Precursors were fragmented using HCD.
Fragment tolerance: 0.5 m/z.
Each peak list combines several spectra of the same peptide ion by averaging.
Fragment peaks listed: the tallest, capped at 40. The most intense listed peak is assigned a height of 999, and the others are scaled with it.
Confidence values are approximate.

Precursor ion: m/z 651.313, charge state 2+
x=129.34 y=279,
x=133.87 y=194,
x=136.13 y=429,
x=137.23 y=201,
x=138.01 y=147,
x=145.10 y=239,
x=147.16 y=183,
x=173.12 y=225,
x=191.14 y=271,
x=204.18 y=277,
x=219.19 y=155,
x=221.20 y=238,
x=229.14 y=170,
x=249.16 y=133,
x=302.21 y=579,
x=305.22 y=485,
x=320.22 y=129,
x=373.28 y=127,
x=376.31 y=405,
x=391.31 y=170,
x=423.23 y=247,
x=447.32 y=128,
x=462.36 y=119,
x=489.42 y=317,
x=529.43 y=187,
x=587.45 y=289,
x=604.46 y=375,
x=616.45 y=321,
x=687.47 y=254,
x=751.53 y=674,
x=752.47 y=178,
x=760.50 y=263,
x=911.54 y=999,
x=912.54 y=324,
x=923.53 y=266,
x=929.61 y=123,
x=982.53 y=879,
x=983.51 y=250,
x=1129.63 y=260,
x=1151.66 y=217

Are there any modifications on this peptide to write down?
Yes. On the peptide: carbamidomethylation on C5.

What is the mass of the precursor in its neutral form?
Multiplying (m/z − 1.00728) by 2 gives a neutral mass of 1300.611 Da.

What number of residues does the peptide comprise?
A total of 12 residues.

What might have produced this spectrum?
ATFAC[+57.0215]FDLATGK
Certainty: secure

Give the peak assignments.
{"147.16": "y1", "204.18": "y2", "305.22": "y3", "376.31": "y4", "489.42": "y5", "604.46": "y6", "751.53": "y7", "911.54": "y8", "982.53": "y9", "1129.63": "y10", "173.12": "b2", "320.22": "b3", "391.31": "b4", "587.45": "y6-NH3", "447.32": "y8-H2O++", "302.21": "b3-H2O", "373.28": "b4-H2O", "145.10": "a2", "752.47": "y7 isotope", "912.54": "y8 isotope", "983.51": "y9 isotope"}

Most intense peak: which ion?
m/z 911.54 represents y8, namely the last 8 residues (CFDLATGK), charge 1+.